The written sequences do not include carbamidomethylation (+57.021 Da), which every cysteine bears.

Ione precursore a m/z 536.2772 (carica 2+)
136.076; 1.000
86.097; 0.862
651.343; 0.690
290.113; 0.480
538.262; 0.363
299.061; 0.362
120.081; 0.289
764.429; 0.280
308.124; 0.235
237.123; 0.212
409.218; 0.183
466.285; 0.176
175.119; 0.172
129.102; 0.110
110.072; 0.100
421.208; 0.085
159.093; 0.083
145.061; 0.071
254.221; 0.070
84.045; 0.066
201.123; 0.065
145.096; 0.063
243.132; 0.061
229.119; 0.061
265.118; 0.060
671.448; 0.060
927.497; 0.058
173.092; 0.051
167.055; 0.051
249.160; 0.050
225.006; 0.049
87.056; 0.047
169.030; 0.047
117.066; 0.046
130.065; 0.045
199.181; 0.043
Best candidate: (+43.01)-TYLLEFSR
Chance of being right: 90%
Modifications: carbamylation on the N-terminus
Elemental formula: C49H74N12O15
Calculated mass: 1070.5397 Da
Mass error: +0.2 ppm
Explained intensity: 73%
Backbone bonds with an ion: 6 of 7
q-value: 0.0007
Protein match: Uncharacterized protein (NEMVEDRAFT_v1g247592, A7SV43)
Observed mass: 1070.540 Da
Annotated peaks:
y1: 175.12
y3: 409.22
y4: 538.26
y5: 651.34
y6: 764.43
y7: 927.50
b1: 145.06
b2: 308.12
b3: 421.21
b2-18: 290.11
a1: 117.07
internal LE: 243.13
E-18 immonium: 84.05
L/I immonium: 86.10
F immonium: 120.08
Y immonium: 136.08

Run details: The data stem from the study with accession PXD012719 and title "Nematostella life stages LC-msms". The sample was prepared from Nematostella vectensis. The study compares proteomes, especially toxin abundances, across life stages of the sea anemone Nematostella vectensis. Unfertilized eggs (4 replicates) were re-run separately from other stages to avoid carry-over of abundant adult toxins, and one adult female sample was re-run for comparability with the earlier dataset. The proteins were cleaved with trypsin. The instrument used was Q Exactive. Where isotope peaks gave a fragment's charge, it was converted to its singly charged m/z.